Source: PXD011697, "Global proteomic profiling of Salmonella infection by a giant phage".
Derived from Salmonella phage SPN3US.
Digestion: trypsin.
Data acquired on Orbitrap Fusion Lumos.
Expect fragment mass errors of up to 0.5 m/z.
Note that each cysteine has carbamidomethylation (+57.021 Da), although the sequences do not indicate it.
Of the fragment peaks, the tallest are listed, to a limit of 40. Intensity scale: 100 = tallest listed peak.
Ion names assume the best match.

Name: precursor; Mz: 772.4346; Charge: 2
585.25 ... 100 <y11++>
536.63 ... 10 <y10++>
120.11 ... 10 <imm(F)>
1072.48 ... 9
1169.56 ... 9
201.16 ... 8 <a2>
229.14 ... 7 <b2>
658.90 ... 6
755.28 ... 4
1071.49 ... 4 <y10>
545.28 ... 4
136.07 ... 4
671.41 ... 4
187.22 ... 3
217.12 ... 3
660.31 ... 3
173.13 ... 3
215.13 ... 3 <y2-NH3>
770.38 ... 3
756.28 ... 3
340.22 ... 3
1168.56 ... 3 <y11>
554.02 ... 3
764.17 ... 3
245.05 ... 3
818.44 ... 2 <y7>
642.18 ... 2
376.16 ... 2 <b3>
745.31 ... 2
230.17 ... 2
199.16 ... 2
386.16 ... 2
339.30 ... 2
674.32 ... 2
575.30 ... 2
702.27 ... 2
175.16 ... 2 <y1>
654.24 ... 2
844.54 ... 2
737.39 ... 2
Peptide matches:
1. DIFPPGVLNVLFGR | fairly confident
Mods: none; Formula: C74H114N18O18; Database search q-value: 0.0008; Order not fixed by the main ion series: D1-I2, P5-V7, L8-G13